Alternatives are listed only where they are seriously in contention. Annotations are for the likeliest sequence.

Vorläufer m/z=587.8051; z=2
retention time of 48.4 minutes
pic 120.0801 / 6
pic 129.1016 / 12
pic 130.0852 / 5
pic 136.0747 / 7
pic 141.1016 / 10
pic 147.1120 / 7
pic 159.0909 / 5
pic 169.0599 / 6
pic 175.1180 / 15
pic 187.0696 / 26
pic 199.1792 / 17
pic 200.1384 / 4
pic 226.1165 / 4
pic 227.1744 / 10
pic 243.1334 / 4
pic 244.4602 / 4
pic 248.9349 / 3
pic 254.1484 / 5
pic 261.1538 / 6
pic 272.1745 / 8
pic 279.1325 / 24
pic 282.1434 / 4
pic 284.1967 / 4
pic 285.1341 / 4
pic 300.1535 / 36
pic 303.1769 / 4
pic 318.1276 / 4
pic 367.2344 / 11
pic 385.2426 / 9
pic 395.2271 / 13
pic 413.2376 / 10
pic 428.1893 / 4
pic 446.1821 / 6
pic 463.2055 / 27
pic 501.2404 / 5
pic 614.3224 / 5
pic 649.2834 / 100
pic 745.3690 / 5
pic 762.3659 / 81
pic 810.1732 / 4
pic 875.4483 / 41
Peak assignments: 175.1180: y_1, 303.1769: y_2, 463.2055: y_3, 649.2834: y_4, 762.3659: y_5, 875.4483: y_6, 187.0696: b_2, 300.1535: b_3, 413.2376: b_4, 446.1821: y_3-NH3, 169.0599: b_2-H2O, 282.1434: b_3-H2O, 395.2271: b_4-H2O, 385.2426: a_4, 199.1792: int LL-CO, 227.1744: int LL, 159.0909: imm W
Sequence: DALLLWC[+57.0215]QR
Estimated confidence: high, 99%
PTMs: carbamidomethylation on C7
Molecular formula: C52H83N15O14S
Calculated mass: 1173.5965 Da
Share of listed intensity explained: 73%
Order not fixed by the main ion series: D1-A2

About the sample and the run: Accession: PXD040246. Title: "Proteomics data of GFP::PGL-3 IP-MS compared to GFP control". Sample from Caenorhabditis elegans. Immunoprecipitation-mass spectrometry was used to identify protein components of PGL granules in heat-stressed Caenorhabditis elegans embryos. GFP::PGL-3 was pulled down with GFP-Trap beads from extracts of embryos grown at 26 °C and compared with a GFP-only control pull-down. Sample details: material: embryos; treatment: heat stress (26 °C); extract: GFP-Trap immunoprecipitation. Cleaved with trypsin. Instrument: Orbitrap Exploris 480; fragmentation: HCD.